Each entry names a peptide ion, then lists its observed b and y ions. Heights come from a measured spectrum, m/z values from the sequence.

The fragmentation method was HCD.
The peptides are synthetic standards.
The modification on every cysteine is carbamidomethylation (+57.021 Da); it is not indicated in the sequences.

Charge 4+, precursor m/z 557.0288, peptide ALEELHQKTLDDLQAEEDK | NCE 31
147.11	197	y1
185.13	321	b2
262.14	271	y2
296.13	37	y5++
314.17	62	b3
360.16	37	y6++
391.18	173	y3
443.21	37	b4
465.24	25	b12+++
520.22	247	y4
525.78	25	b9++
556.30	25	b5
591.26	999	y5
639.84	136	b11++
655.33	25	b17+++
681.00	148	y17+++
693.36	49	b6
697.35	752	b12++
718.69	37	y18+++
719.32	321	y6
753.89	160	b13++
817.92	37	b14++
821.42	37	b7
832.40	37	y7
835.41	37	y14++
947.43	37	y8
949.51	37	b8

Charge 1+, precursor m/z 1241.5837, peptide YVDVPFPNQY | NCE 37
182.08	80	y1
263.14	380	b2
310.14	290	y2
378.17	999	b3
424.18	190	y3
477.23	30	b4
521.24	639	y4
574.29	30	b5
668.30	100	y5
765.36	30	y6

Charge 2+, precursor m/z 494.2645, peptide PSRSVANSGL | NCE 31
132.10	719	y1
189.12	490	y2
276.16	220	y3
299.67	160	b6++
356.69	250	b7++
400.21	220	b8++
428.23	100	b4
428.72	220	b9++
527.29	200	b5
598.33	729	b6
712.37	999	b7
799.41	260	b8
856.43	589	b9
890.47	260	y9